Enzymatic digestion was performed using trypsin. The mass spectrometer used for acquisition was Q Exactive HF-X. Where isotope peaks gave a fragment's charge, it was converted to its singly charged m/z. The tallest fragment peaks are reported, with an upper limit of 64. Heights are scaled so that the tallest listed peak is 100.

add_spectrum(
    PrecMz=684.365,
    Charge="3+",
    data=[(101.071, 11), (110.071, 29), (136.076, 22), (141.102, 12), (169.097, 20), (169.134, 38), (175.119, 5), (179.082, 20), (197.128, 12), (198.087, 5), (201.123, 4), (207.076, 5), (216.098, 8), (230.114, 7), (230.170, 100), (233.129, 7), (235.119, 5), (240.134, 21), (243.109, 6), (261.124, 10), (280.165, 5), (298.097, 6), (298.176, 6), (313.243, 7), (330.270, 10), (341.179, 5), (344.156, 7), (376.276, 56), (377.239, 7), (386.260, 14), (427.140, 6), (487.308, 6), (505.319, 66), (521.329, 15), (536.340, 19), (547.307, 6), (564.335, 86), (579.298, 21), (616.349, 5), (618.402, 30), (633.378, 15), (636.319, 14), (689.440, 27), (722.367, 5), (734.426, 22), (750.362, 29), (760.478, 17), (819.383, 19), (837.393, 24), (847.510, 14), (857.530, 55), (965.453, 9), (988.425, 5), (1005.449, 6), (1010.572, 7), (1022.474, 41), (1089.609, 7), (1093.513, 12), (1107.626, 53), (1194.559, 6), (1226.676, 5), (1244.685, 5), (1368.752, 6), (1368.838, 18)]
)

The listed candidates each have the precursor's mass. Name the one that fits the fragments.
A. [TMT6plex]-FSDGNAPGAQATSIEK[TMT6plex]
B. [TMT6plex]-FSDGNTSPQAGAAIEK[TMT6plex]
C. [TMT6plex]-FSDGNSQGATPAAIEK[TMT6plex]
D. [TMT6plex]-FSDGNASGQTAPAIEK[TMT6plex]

C

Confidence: 99%
Peak labels:
m/z 101.07: imm Q
m/z 230.11: GAT internal
m/z 230.17: cleaved tag
m/z 240.13: PAA internal
m/z 344.16: SQGA internal
m/z 376.28: y1
m/z 377.24: b1
m/z 487.31: y2-H2O
m/z 505.32: y2
m/z 579.30: b3
m/z 618.40: y3
m/z 636.32: b4
m/z 689.44: y4
m/z 722.37: a5
m/z 750.36: b5
m/z 760.48: y5
m/z 819.38: b6-H2O
m/z 837.39: b6
m/z 857.53: y6
m/z 965.45: b7
m/z 1005.45: b8-NH3
m/z 1022.47: b8
m/z 1093.51: b9
m/z 1194.56: b10